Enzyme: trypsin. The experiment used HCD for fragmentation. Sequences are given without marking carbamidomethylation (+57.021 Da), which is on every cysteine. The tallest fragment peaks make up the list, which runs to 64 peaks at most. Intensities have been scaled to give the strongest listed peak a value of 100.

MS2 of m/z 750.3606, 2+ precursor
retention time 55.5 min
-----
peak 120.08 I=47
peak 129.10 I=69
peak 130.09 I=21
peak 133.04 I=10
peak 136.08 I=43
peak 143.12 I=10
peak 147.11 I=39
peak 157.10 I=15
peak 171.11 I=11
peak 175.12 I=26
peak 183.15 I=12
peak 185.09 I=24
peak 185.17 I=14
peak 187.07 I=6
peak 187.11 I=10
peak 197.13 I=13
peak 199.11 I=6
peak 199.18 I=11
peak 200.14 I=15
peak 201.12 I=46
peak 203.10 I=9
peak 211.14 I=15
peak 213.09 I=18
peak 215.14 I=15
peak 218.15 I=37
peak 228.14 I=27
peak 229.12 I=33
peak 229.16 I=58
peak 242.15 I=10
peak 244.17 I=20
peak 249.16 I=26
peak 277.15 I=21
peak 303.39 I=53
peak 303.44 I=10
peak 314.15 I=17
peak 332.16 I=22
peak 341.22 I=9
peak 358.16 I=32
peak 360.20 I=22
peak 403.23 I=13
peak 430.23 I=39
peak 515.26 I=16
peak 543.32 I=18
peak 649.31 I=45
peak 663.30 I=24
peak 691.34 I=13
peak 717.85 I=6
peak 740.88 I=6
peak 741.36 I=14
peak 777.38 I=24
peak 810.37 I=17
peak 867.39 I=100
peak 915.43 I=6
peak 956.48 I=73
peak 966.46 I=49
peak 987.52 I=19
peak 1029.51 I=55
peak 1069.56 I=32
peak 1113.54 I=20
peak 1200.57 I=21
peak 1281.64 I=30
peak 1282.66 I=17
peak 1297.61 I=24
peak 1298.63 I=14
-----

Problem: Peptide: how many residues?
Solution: 14 amino acid residues.

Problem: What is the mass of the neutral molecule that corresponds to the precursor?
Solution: Using (m/z − 1.00728) × 2, the mass is 1498.707 Da.

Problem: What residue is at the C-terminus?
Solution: Arginine, symbol R.

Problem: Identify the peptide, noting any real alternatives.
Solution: TTPSFVGFTSDGQR
Chance of being right: 0.99

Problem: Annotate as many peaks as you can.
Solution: imm. F 120.08; y1 175.12; b2-H2O 185.09; b2 203.10; int(PSF-H2O) 314.15; int(PSF) 332.16; y3 360.20; y12²⁺ 649.31; y6 663.30; precursor-H2O²⁺ 741.36; y7 810.37; y8 867.39; y9 966.46; y10 1113.54; y11 1200.57; y12 1297.61

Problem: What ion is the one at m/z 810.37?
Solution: m/z 810.37 is identified as y7, representing the last 7 residues (FTSDGQR), charge 1+.

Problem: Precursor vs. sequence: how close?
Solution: +0.9 ppm, based on a calculated m/z of 750.3599.

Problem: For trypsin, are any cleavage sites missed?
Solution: Zero missed sites.